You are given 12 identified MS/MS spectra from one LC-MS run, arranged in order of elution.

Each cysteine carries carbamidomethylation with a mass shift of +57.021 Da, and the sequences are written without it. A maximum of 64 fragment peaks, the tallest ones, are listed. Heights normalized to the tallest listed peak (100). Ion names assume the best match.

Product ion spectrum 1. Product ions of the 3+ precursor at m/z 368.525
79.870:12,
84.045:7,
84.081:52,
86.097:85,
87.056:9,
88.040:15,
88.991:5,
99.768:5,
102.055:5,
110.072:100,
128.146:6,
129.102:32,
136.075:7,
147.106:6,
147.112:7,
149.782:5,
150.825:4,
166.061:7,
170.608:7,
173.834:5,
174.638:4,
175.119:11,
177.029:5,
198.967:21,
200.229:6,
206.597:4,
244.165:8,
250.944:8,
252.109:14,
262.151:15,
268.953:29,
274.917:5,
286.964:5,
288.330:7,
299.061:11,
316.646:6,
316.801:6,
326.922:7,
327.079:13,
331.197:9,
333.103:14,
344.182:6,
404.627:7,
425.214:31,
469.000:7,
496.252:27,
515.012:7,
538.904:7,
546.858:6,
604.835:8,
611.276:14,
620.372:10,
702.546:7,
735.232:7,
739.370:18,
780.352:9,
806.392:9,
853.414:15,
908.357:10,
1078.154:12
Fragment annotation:
y1 +R 175.12
y2 +S 262.15
y3 +Y 425.21
y4 +A 496.25
y5 +D 611.28
y6 +K 739.37
y7 +N 853.41
internal HN 252.11
immonium K-NH3 84.08
immonium L/I 86.10
immonium N 87.06
immonium D 88.04
immonium H 110.07
immonium Y 136.08
Best hit: IHNKDAYSR
Confidence: 99%
Alternative assignments: none found

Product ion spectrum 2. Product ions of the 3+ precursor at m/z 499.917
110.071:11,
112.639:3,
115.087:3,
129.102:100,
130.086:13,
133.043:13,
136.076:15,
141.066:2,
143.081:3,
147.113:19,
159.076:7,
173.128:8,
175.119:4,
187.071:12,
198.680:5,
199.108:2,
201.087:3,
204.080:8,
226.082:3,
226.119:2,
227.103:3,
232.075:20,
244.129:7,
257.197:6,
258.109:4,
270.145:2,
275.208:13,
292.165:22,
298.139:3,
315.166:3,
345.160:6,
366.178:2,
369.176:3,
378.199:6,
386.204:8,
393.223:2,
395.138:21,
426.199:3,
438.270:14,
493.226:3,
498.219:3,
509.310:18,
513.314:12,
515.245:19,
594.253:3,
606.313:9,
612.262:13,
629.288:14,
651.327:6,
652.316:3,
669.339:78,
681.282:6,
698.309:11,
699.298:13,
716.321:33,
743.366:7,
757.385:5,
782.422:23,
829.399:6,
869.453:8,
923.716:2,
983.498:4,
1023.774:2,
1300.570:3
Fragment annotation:
y1 +K 147.11
y2 +K 275.21
y3 +Y 438.27
y4 +A 509.31
y5 +C 669.34
y6 +L 782.42
y7 +S 869.45
y8 +N 983.50
b2 +KD 244.13
b3 +A 315.17
b4 +A 386.20
b5 +E 515.25
b6 +N 629.29
b7 +S 716.32
b8 +L 829.40
y1-H2O 129.10
y1-NH3 130.09
y2-H2O 257.20
y5-NH3 652.32
b2-H2O 226.12
b2-NH3 227.10
b3-NH3 298.14
b4-NH3 369.18
b5-NH3 498.22
b7-H2O 698.31
b7-NH3 699.30
internal AA-CO 115.09
internal AA 143.08
internal DA-CO 159.08
internal DA 187.07
internal AE 201.09
internal CA-CO 204.08
internal CA 232.08
internal DAA 258.11
internal YK 292.17
internal LCA 345.16
internal CAY 395.14
immonium C(cam) 133.04
immonium Y 136.08
Best hit: KDAAENSLCAYKK
Confidence: 99%
Alternative assignments: none found

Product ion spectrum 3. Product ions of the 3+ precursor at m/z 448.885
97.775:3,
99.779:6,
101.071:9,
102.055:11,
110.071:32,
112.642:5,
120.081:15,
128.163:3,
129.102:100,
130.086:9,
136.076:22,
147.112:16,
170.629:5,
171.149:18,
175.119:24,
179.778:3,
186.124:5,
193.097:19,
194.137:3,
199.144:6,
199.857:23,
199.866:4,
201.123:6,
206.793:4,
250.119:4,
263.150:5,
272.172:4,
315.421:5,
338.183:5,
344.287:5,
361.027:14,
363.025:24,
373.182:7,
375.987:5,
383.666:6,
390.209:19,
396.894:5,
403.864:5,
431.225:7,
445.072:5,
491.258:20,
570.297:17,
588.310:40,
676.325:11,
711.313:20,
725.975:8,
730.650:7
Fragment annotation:
y1 +R 175.12
y3 +QS 390.21
y4 +T 491.26
y5 +P 588.31
b2 +VV 199.14
y3-NH3 373.18
y5-H2O 570.30
a2 171.15
immonium Q 101.07
immonium E 102.06
Best hit: VVENEADPTQSR
Confidence: 90%
Alternative assignments: none found

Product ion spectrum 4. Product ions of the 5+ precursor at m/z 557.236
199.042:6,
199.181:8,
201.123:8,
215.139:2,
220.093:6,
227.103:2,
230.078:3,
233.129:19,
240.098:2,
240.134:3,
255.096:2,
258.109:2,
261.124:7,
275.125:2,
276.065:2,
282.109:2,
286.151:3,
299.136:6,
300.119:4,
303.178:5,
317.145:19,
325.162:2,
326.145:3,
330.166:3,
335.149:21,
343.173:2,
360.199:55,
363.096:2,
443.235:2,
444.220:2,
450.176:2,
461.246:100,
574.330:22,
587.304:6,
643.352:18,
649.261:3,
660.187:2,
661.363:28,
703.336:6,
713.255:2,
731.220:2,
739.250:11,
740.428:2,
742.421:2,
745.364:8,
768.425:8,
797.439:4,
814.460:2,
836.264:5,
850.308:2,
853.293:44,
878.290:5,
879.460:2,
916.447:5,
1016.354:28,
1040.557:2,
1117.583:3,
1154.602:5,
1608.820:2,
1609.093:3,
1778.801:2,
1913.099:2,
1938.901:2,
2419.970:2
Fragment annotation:
y2 +QR 303.18
y3 +G 360.20
y4 +T 461.25
y5 +L 574.33
y6 +S 661.36
b5 713.26
b6 +H 850.31
y2-NH3 286.15
y3-NH3 343.17
y4-H2O 443.24
y4-NH3 444.22
y6-H2O 643.35
y7-H2O 742.42
b2-CH4SO 255.10
b5-CH4SO 649.26
internal SL 201.12
internal LT 215.14
internal EQ-H2O 240.10
internal EQ 258.11
internal HH 275.13
internal CD 276.07
internal SCD 363.10
Best hit: (ac)-M(ox)EQEHHTGHFACHSCDVSLTGQR
Confidence: 90%
Alternative assignments: none found

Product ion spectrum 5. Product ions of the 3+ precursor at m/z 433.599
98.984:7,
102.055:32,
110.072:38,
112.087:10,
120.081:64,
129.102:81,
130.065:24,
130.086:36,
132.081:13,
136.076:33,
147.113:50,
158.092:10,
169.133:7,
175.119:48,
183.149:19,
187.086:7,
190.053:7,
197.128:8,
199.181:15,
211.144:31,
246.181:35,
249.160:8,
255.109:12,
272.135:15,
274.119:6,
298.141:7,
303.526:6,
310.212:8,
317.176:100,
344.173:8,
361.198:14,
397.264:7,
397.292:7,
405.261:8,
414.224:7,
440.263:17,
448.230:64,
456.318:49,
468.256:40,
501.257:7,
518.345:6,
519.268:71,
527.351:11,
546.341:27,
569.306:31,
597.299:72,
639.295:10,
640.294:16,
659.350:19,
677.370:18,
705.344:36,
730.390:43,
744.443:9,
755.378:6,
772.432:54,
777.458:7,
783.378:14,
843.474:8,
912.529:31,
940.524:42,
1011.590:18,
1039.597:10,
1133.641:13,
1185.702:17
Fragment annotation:
y1 +K 147.11
y2 +V 246.18
y4 +PL 456.32
y5 +A 527.35
y10 1185.70
b4 546.34
b6 +PE 772.43
b7 +A 843.47
b8 +P 940.52
y1-H2O 129.10
y1-NH3 130.09
a2 249.16
a3 405.26
a4 518.35
a6 744.44
a8 912.53
internal PEA 298.14
internal PLV 310.21
immonium E 102.06
immonium R-NH3 112.09
immonium Y 136.08
Best hit: LYRLPEAPLVK
Confidence: 99%
Alternative assignments: none found

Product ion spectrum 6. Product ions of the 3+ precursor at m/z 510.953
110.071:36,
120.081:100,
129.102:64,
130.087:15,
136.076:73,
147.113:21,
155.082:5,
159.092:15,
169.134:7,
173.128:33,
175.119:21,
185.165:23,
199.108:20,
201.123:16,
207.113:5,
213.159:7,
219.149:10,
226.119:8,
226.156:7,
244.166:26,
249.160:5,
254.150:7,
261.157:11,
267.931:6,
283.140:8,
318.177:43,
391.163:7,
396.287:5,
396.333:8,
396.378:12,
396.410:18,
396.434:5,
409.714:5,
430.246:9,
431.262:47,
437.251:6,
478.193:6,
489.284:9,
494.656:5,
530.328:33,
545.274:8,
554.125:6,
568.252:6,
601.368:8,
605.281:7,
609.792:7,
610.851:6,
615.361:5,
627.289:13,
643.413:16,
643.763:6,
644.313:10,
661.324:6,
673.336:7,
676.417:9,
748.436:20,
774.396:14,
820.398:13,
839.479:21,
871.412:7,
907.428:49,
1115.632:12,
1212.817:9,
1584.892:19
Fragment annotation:
y1 +K 147.11
y2 +N 261.16
y3 +G 318.18
y4 +I 431.26
y5 +V 530.33
y6 +I 643.41
b5 644.31
y1-H2O 129.10
y1-NH3 130.09
b5-NH3 627.29
b7-NH3 871.41
internal PERFPF 774.40
immonium F 120.08
Best hit: NPERFPFIVIGNK
Confidence: 99%
Alternative assignments: none found

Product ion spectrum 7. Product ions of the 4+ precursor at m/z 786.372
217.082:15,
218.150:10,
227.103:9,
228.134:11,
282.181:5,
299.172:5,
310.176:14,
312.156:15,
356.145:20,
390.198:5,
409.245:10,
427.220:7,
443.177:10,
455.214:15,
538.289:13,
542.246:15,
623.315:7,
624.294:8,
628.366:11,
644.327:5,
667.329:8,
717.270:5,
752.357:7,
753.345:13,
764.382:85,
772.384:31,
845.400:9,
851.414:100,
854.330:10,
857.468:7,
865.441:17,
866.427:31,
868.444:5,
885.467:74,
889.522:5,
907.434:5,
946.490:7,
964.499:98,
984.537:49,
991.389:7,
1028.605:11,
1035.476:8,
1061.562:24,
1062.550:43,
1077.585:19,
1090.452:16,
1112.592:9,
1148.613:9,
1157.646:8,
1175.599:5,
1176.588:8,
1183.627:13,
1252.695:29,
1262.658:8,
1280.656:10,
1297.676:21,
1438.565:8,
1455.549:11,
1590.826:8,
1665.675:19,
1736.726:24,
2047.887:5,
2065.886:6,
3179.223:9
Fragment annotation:
y2 +YK 310.18
y3 +V 409.25
y4 +E 538.29
y5 +E 667.33
y6 +P 764.38
y7 +S 851.41
y8 +L 964.50
y9 +L 1077.59
y10 +A 1148.61
y11 +N 1262.66
b2 +ES 217.08
b4 +IP 427.22
b18 2065.89
y8-H2O 946.49
y11-NH3(2+) 623.32
b3-H2O 312.16
b18-H2O 2047.89
internal PIA 282.18
internal LNA 299.17
internal PEE 356.15
internal SPEE 443.18
internal PEEV 455.21
internal PIACCD 717.27
Best hit: ESIPIACCDHHVSTCLNALLSPEEVYK
Confidence: 90%
Alternative assignments: none found
Probably mixed in: KGTLEDQIVQANPVLEAYGNAK (3+), giving y2 218.15, b6 644.33, y7 752.36, b7 772.38, y8 865.44, b8 885.47, b9 984.54, y10 1061.56, b10 1112.59, y11 1175.60, b11 1183.63, b12 1297.68

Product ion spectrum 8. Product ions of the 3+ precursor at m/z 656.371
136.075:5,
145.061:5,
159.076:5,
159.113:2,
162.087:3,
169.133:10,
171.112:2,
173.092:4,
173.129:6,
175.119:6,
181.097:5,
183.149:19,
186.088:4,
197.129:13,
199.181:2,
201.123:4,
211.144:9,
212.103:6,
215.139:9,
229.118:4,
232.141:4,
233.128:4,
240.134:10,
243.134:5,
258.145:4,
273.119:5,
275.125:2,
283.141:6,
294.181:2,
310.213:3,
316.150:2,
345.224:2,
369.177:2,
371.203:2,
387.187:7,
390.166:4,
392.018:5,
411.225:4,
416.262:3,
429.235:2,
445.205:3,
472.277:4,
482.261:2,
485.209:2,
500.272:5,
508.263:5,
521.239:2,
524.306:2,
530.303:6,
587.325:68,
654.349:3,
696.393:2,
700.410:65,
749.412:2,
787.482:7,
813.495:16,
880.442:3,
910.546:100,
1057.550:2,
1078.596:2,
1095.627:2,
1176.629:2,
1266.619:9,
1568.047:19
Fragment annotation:
y1 +R 175.12
y2 +G 232.14
y3 +L 345.22
y4 +A 416.26
y5 +N 530.30
y6 +G 587.33
y7 +L 700.41
y8 +L 813.50
y9 +P 910.55
y11 +GQ 1095.63
b2 +AS 159.08
b3 +V 258.15
b4 +E 387.19
b5 +L 500.27
b11 1057.55
y11-NH3 1078.60
b3-H2O 240.13
b4-H2O 369.18
b5-H2O 482.26
b7-H2O 696.39
a5 472.28
internal SG 145.06
internal LG 171.11
internal TA 173.09
internal PL-CO 183.15
internal GQ 186.09
internal LT-H2O 197.13
internal VE-CO 201.12
internal PL 211.14
internal LT 215.14
internal VE 229.12
internal EL 243.13
internal SGQ 273.12
internal GQP 283.14
internal SVE 316.15
internal SVEL 429.24
Best hit: ASVELLTASGQPLLGNALGR
Confidence: 99%
Alternative assignments: none found

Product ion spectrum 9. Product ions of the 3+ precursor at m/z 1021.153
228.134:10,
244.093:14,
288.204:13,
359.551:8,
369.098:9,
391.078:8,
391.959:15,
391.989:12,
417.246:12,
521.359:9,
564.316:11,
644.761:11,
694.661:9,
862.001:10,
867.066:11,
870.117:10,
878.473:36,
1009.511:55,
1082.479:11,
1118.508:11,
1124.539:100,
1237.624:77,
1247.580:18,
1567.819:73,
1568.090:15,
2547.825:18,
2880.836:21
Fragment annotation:
y2 +LR 288.20
y3 +E 417.25
y4 +F 564.32
y7 +SNL 878.47
y8 +M 1009.51
y9 +D 1124.54
y10 +I 1237.62
internal NL 228.13
internal NE 244.09
Best hit: LKDAQNTCAMLSTFNEIDMSNLFELR
Confidence: 90%
Alternative assignments: none found

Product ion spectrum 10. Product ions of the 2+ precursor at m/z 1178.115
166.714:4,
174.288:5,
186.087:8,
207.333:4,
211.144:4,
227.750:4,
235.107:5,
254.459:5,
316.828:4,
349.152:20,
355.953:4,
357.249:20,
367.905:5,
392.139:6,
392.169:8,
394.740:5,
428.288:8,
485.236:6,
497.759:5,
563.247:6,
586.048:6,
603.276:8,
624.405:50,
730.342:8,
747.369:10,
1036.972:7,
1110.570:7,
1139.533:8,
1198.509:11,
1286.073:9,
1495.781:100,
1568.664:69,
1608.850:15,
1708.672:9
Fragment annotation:
y3 +PIK 357.25
y4 +A 428.29
y6 +PV 624.41
y13 1495.78
b2 +NA 186.09
b3 +Y 349.15
b5 +VD 563.25
b7 +LA 747.37
b7-NH3 730.34
internal LP 211.14
internal AY 235.11
Best hit: NAYVDLALPFTSFYEPVAPIK
Confidence: 90%
Alternative assignments: none found

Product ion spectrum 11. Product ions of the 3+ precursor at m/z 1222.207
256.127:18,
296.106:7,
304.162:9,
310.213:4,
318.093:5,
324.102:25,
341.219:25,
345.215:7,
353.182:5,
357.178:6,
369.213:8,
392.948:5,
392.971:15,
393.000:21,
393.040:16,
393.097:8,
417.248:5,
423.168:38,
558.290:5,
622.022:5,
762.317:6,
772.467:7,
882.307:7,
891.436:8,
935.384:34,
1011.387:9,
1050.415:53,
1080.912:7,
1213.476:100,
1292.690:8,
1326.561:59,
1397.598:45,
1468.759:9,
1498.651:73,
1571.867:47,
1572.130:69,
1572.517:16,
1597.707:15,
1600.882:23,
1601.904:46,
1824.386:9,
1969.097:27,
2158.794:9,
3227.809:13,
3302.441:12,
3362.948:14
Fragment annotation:
y2 +ER 304.16
y3 +I 417.25
y7 935.38
y8 +D 1050.42
y9 +Y 1213.48
y10 +L 1326.56
y11 +A 1397.60
y12 +T 1498.65
y13 +V 1597.71
b2 +CY 324.10
b3 +V 423.17
b7 891.44
a2 296.11
internal VQL 341.22
Best hit: CYVVQLQELTECTEDQAVTALYDCENDIER
Confidence: 90%
Alternative assignments: none found
Probably mixed in: YLDNTSDSDIVELNIPTGIPLVYELDANLKPTK (3+), giving y3 345.22, b9 1011.39, y14 1600.88, y18 1969.10

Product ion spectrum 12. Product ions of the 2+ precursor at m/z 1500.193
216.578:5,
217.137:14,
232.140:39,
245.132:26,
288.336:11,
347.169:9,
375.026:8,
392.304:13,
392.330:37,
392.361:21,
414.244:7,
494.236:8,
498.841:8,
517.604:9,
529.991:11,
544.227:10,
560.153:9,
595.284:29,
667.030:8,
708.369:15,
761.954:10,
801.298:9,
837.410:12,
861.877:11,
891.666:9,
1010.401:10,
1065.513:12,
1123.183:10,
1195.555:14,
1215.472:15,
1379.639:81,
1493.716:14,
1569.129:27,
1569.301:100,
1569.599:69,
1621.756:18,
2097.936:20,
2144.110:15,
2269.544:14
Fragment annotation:
y2 +GR 232.14
y3 +D 347.17
y4 +F 494.24
y5 +T 595.28
y6 +L 708.37
y7 +E 837.41
y9 +VE 1065.51
y12 +GQE 1379.64
y14 +EL 1621.76
b2 +MI 245.13
a2 217.14
Best hit: MIIGDEELDQSFELGQEVEELTFDGR
Confidence: 90%
Alternative assignments: none found

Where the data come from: In terms of species, the sample is from Schistosoma mansoni. Sample conditions: material: esophageal fragment; time: adult, 45 days after mouse infection. Protease: trypsin.